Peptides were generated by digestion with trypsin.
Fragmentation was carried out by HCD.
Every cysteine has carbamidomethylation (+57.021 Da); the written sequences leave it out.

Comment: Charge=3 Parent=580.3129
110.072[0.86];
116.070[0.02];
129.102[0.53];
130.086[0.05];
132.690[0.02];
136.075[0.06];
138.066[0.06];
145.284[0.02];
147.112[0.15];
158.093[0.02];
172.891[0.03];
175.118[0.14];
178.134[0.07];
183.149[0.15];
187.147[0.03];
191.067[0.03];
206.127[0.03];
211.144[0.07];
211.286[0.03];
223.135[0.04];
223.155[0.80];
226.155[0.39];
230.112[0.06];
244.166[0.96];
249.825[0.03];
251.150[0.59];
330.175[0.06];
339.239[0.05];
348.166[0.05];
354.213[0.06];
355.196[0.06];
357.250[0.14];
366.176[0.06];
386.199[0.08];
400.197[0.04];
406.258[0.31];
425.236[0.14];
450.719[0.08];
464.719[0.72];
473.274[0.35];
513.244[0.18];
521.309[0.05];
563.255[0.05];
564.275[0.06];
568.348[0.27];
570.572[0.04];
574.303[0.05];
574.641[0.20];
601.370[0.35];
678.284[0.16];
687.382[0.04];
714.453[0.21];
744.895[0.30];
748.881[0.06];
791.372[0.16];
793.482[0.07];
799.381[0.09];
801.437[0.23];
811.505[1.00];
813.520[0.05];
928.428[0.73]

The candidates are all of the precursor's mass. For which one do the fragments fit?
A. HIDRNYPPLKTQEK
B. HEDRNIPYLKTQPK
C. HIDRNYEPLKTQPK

C, HIDRNYEPLKTQPK.

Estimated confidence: 99%
Explained peaks: 811.51 y7; 244.17 y2; 110.07 immonium H; 223.16 a2; 928.43 b7; 464.72 b7++; 251.15 b2; 129.10 y1-H2O; 226.16 y2-H2O; 473.27 y4; 601.37 y5; 406.26 y7++; 744.90 y12++; 568.35 PLKTQ internal; 801.44 y13++; 714.45 y6; 574.64 parent-NH3+++; 513.24 b8++; 147.11 y1; 183.15 PL-CO internal; 799.38 b6; 211.14 PL internal; 793.48 y7-H2O; 366.18 b3; 136.08 immonium Y; 354.21 y3-H2O; 230.11 TQ internal; 355.20 y3-NH3; 348.17 b3-H2O; 574.30 parent-H2O+++; 130.09 y1-NH3; 563.26 RNYE internal; 339.24 PLK internal; 400.20 b6++; 687.38 y11++